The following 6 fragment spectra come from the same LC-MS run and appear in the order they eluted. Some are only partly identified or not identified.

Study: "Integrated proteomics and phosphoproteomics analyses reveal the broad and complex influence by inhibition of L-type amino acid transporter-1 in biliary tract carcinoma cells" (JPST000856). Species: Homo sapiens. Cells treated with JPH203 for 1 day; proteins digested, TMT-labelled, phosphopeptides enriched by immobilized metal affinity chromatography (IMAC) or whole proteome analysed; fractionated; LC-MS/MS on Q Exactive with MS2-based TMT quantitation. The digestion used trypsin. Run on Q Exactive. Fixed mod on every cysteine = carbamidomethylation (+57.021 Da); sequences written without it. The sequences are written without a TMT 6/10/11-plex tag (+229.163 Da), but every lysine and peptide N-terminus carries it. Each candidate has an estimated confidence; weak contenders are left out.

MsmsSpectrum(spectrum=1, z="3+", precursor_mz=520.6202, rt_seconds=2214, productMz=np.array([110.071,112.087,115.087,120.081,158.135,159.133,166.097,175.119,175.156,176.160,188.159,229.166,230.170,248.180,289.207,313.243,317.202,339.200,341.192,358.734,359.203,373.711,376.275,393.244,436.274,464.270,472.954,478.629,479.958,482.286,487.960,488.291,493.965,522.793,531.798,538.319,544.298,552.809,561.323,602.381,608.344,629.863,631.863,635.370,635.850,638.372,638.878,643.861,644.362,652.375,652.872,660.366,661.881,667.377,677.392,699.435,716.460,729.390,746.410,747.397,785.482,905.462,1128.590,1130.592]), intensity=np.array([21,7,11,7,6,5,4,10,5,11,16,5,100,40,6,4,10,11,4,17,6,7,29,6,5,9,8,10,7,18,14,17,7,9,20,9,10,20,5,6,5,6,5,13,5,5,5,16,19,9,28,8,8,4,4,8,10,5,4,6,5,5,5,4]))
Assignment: SFGRS[Phospho]PSRK, 99%
Theoretical neutral mass: 1558.8387 Da
Intensity explained: 41%
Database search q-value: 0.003
Source protein: Zinc finger C3H1 domain-containing protein (ZFC3H1, O60293)
Peak annotations:
m/z 376.28: y1
m/z 716.46: y4
m/z 358.73: y4++
m/z 317.20: b1
m/z 464.27: b2
m/z 677.39: b4
m/z 339.20: b4++
m/z 602.38: y3-NH3
m/z 699.44: y4-NH3
m/z 785.48: y5-H3PO4
m/z 393.24: y5-H3PO4++
m/z 660.37: b4-NH3
m/z 746.41: b5-H3PO4
m/z 373.71: b5-H3PO4++
m/z 289.21: a1
m/z 436.27: a2
m/z 487.96: parent-H3PO4+++
m/z 341.19: int. PSR
m/z 112.09: imm R-NH3
m/z 120.08: imm F
m/z 230.17: cleaved tag
m/z 488.29: parent-H3PO4+++ iso1

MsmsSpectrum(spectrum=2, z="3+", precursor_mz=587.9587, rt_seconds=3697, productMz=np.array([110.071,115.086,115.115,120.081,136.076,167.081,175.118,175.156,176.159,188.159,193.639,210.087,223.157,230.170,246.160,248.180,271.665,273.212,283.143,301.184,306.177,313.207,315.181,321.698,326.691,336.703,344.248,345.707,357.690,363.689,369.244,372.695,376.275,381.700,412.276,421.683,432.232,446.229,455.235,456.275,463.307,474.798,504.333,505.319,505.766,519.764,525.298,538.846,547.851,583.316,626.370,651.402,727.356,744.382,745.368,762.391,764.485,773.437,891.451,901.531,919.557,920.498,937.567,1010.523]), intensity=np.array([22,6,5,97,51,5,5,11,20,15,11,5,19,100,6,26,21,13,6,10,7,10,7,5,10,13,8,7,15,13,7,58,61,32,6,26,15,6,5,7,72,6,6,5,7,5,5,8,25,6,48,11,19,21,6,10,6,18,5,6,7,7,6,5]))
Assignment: RSS[Phospho]SDFFYSK, 80% / RSSS[Phospho]DFFYSK, 10% / RS[Phospho]SSDFFYSK, 5%
Peak annotations (first sequence):
m/z 376.28: y1
m/z 463.31: y2
m/z 626.37: y3
m/z 773.44: y4
m/z 920.50: y5
m/z 193.64: b1++
m/z 421.68: b5++
m/z 456.28: b2-NH3
m/z 271.67: b3-H3PO4++
m/z 315.18: b4-H3PO4++
m/z 744.38: b5-H3PO4
m/z 372.70: b5-H3PO4++
m/z 891.45: b6-H3PO4
m/z 446.23: b6-H3PO4++
m/z 519.76: b7-H3PO4++
m/z 120.08: imm F
m/z 136.08: imm Y
m/z 230.17: cleaved tag

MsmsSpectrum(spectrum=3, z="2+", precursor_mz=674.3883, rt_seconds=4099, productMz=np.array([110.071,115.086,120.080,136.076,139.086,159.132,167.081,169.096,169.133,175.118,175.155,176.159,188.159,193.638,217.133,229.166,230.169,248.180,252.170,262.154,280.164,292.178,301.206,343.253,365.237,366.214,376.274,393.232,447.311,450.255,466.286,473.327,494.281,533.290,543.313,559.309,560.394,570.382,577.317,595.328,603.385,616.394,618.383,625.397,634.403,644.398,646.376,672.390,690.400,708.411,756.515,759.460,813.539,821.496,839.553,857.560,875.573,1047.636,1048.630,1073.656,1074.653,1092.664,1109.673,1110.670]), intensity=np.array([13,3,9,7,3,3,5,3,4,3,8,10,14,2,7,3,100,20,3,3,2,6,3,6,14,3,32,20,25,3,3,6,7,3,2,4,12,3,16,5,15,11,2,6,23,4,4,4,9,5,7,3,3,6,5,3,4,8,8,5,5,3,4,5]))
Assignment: YTT[Phospho]LIAK, 99%
Theoretical neutral mass: 1346.7616 Da
Intensity explained: 47%
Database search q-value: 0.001
Source protein: Testin (TES, Q9UGI8)
Peak annotations:
m/z 376.27: y1
m/z 447.31: y2
m/z 560.39: y3
m/z 393.23: b1
m/z 494.28: b2
m/z 756.52: y5-H3PO4
m/z 857.56: y6-H3PO4
m/z 577.32: b3-H3PO4
m/z 690.40: b4-H3PO4
m/z 365.24: a1
m/z 466.29: a2
m/z 625.40: parent-H3PO4++
m/z 136.08: imm Y
m/z 230.17: cleaved tag

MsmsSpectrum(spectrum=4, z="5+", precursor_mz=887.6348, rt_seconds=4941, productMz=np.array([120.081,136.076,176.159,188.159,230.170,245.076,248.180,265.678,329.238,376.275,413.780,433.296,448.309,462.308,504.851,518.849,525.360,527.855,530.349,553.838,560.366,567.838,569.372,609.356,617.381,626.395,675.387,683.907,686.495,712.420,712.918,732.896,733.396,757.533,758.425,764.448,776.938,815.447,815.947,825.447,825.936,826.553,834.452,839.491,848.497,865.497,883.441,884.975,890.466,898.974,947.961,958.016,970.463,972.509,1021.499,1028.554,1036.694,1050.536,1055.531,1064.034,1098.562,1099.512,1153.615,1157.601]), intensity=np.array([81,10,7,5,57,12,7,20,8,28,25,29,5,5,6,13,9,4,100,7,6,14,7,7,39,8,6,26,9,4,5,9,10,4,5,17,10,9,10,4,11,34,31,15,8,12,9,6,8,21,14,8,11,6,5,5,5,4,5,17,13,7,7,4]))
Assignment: VKAS[Phospho]PITNDGEDEFVPS[Phospho]DGLDKDEYTFSPGK, 99%
Theoretical neutral mass: 4433.1416 Da
Intensity explained: 82%
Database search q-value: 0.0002
Source protein: DNA topoisomerase 2-beta (TOP2B, Q02880)
Peak annotations:
m/z 376.28: y1
m/z 433.30: y2
m/z 530.35: y3
m/z 265.68: y3++
m/z 617.38: y4
m/z 764.45: y5
m/z 865.50: y6
m/z 1028.55: y7
m/z 1157.60: y8
m/z 815.45: y10++
m/z 958.02: y13++
m/z 329.24: b1
m/z 686.50: b2
m/z 757.53: b3
m/z 567.84: b6++
m/z 675.39: b8++
m/z 732.90: b9++
m/z 883.44: b12++
m/z 947.96: b13++
m/z 1021.50: b14++
m/z 1098.56: y16-H3PO4++
m/z 826.55: b4-H3PO4
m/z 413.78: b4-H3PO4++
m/z 462.31: b5-H3PO4++
m/z 1036.69: b6-H3PO4
m/z 518.85: b6-H3PO4++
m/z 569.37: b7-H3PO4++
m/z 609.36: b7-H2O++
m/z 626.40: b8-H3PO4++
m/z 683.91: b9-H3PO4++
m/z 712.42: b10-H3PO4++
m/z 776.94: b11-H3PO4++
m/z 834.45: b12-H3PO4++
m/z 898.97: b13-H3PO4++
m/z 972.51: b14-H3PO4++
m/z 245.08: int. ED
m/z 120.08: imm F
m/z 136.08: imm Y
m/z 230.17: cleaved tag
m/z 712.92: b10-H3PO4++ iso1
m/z 733.40: b9++ iso1
m/z 815.95: y10++ iso1

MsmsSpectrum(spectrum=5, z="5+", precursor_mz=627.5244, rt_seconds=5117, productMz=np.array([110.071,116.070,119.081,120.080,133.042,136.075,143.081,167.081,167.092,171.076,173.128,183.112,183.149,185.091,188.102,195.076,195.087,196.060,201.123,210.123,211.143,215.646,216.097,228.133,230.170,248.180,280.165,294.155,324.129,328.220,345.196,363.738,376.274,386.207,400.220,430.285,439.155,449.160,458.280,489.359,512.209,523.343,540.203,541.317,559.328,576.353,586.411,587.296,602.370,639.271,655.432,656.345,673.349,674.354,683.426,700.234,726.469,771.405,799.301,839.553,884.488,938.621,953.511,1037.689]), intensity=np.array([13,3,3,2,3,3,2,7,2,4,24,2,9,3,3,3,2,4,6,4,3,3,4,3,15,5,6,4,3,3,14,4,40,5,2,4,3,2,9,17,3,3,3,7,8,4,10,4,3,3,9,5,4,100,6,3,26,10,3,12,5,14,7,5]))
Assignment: DITDPLSLNTCTDEGHVVLAS[Phospho]PLK, 99%
Theoretical neutral mass: 3132.5820 Da
Intensity explained: 80%
Source protein: 7SK snRNA methylphosphate capping enzyme (MEPCE, Q7L2J0)
Peak annotations:
m/z 376.27: y1
m/z 489.36: y2
m/z 586.41: y3
m/z 345.20: b1
m/z 458.28: b2
m/z 559.33: b3
m/z 674.35: b4
m/z 771.41: b5
m/z 884.49: b6
m/z 655.43: y4-H3PO4
m/z 328.22: y4-H3PO4++
m/z 726.47: y5-H3PO4
m/z 363.74: y5-H3PO4++
m/z 839.55: y6-H3PO4
m/z 938.62: y7-H3PO4
m/z 1037.69: y8-H3PO4
m/z 541.32: b3-H2O
m/z 656.35: b4-H2O
m/z 953.51: b7-H2O
m/z 430.29: a2
m/z 167.09: int. GH-CO
m/z 173.13: int. LS-CO
m/z 183.11: int. LS-H2O
m/z 183.15: int. PL-CO
m/z 188.10: int. NT-CO
m/z 195.09: int. GH
m/z 201.12: int. LS
m/z 211.14: int. PL
m/z 216.10: int. NT
m/z 228.13: int. LN
m/z 294.16: int. GHV
m/z 324.13: int. EGH
m/z 439.16: int. DEGH
m/z 110.07: imm H
m/z 133.04: imm C(cam)
m/z 230.17: cleaved tag

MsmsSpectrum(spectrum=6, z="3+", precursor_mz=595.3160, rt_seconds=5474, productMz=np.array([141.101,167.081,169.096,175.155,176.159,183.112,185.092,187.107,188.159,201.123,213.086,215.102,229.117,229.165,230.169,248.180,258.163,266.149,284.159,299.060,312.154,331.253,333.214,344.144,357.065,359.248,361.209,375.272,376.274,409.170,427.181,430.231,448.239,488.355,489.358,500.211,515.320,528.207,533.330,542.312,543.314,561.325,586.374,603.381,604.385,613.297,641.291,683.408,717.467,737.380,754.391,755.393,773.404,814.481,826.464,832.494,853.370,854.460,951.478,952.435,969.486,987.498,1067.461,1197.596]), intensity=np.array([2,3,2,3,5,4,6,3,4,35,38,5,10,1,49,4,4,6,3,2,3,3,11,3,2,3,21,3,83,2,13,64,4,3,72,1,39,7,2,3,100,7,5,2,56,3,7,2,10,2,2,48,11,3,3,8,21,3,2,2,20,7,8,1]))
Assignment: MS[Phospho]LPDVDLDLK, 99%
Theoretical neutral mass: 1782.9244 Da
Intensity explained: 84%
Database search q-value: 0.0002
Source protein: Neuroblast differentiation-associated protein AHNAK (AHNAK, Q09666)
Peak annotations:
m/z 376.27: y1
m/z 489.36: y2
m/z 604.39: y3
m/z 717.47: y4
m/z 832.49: y5
m/z 361.21: b1
m/z 528.21: b2
m/z 641.29: b3
m/z 853.37: b5
m/z 952.44: b6
m/z 1067.46: b7
m/z 359.25: y1-NH3
m/z 586.37: y3-H2O
m/z 814.48: y5-H2O
m/z 430.23: b2-H3PO4
m/z 543.31: b3-H3PO4
m/z 755.39: b5-H3PO4
m/z 854.46: b6-H3PO4
m/z 969.49: b7-H3PO4
m/z 1197.60: b9-H3PO4
m/z 333.21: a1
m/z 500.21: a2
m/z 613.30: a3
m/z 185.09: int. PD-CO
m/z 187.11: int. DV-CO
m/z 201.12: int. DL-CO
m/z 213.09: int. PD
m/z 215.10: int. DV
m/z 229.12: int. DL
m/z 312.15: int. PDV
m/z 344.14: int. DLD
m/z 427.18: int. PDVD
m/z 230.17: cleaved tag